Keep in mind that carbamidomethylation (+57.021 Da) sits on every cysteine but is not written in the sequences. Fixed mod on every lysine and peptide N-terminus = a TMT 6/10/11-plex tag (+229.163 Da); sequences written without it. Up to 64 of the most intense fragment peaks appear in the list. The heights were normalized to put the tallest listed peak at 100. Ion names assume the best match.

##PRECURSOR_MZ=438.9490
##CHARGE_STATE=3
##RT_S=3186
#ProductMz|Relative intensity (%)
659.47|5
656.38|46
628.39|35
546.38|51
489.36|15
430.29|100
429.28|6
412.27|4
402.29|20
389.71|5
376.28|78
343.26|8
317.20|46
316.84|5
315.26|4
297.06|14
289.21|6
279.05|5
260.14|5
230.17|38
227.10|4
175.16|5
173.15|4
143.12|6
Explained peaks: y1 +K (376.28) | y2 +L (489.36) | y3 +G (546.38) | y4 +L (659.47) | b1 +S (317.20) | b2 +L (430.29) | b4 +PE (656.38) | b2-H2O (412.27) | a1 (289.21) | a2 (402.29) | a4 (628.39) | internal PE (227.10) | tag ion (230.17)
Candidates: {"SLPELGLK": "confident, 99%"}
PTMs: only the fixed ones
Molecular formula: C55[13C]8H109N11[15N]2O16
Theoretical neutral mass: 1313.8324 Da
Precursor mass error: -5.5 ppm
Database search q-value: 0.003
From protein: Pyruvate carboxylase (pcxa, A0A0R4IFJ4)
Location: 358-365
Precursor neutral mass: 1313.825 Da
Order taken from the database: P3-E4

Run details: The sample material stems from Danio rerio. The sample: material: liver; time: 21 days exposure. Digestion enzyme: trypsin. Measurements were performed with Q Exactive as the instrument.